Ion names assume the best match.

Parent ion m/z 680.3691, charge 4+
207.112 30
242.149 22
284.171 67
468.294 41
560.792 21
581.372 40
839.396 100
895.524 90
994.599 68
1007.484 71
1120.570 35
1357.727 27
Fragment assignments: 284.171 = y2, 468.294 = y4, 581.372 = y5, 895.524 = y8, 994.599 = y9, 1357.727 = y12, 839.396 = b8, 1007.484 = b10, 1120.570 = b11, 560.792 = b11++, 242.149 = internal IQ
Interpretation: NGLDRPDAPAIIQSFEVSNLIALHK [very likely]
Mass error: -1.0 ppm; Intensity explained: 95%; Cleavages seen: 9 of 24; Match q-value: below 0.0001; Organism: Amycolatopsis mediterranei; Neutral mass: 2717.447 Da; Order taken from the database: N1-A8, P9-A10, I12-Q13, S14-E16, S18-L20, A22-L23, H24-K25

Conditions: Origin (species): Amycolatopsis mediterranei S699. Sample details: material: cells. Proteolysis was carried out with trypsin. Analysis was carried out on Q Exactive.